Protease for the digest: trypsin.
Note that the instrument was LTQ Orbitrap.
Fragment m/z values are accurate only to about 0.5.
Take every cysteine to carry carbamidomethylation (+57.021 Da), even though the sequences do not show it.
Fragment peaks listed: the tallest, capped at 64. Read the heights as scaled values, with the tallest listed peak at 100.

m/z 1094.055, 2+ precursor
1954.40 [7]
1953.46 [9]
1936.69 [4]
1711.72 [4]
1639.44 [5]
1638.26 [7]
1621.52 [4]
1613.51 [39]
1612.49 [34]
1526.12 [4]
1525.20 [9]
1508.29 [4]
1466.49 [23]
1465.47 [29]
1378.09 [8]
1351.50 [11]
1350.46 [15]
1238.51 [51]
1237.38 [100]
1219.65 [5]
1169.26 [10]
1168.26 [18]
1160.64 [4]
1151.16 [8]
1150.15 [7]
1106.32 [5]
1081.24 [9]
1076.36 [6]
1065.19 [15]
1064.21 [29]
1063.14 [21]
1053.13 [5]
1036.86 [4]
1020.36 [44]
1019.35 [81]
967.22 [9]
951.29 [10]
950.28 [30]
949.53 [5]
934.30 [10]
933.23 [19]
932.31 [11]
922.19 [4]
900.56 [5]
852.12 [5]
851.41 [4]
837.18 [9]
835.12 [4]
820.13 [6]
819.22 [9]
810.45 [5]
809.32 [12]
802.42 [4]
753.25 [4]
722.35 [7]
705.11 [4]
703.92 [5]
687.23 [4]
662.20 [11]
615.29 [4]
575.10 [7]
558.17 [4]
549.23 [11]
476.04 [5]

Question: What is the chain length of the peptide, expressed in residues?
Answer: 19 amino acid residues.

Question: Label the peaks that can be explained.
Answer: y(5) 549.23, y(6) 662.20, y(7) 809.32, y(9) 1019.35, y(10) 1106.32, y(11) 1237.38, y(12) 1350.46, y(13) 1465.47, y(14) 1612.49, y(15) 1711.72, b(4) 476.04, b(5) 575.10, b(6) 722.35, b(7) 837.18, b(8) 950.28, b(9) 1081.24, b(10) 1168.26, b(5)-NH3 558.17, b(6)-H2O 703.92, b(7)-H2O 819.22, b(8)-H2O 932.31, b(8)-NH3 933.23, b(9)-H2O 1063.14, b(9)-NH3 1064.21, b(10)-H2O 1150.15, b(10)-NH3 1151.16, b(14)-NH3 1621.52, b(17)-NH3 1936.69, y(7) isotope 810.45, b(8)-NH3 isotope 934.30, b(8) isotope 951.29, y(9) isotope 1020.36, b(9)-NH3 isotope 1065.19, b(10) isotope 1169.26, y(11) isotope 1238.51, y(12) isotope 1351.50, y(13) isotope 1466.49, y(14) isotope 1613.51

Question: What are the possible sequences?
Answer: FVNDVFDIMSPLFLSEVSK - 0.99

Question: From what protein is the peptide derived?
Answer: YbaK/aminoacyl-tRNA synthetase-associated domain-containing protein (OsJ_08514, B9F3F2), residues 245 to 263 (other genes whose proteins hold it: 1).

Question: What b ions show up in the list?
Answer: b4, b5, b6, b7, b8, b9 and b10.

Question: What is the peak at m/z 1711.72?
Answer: The annotation at m/z 1711.72 is y(15), which stands for the last 15 residues (VFDIMSPLFLSEVSK), charge 1+.

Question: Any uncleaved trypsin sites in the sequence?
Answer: Zero.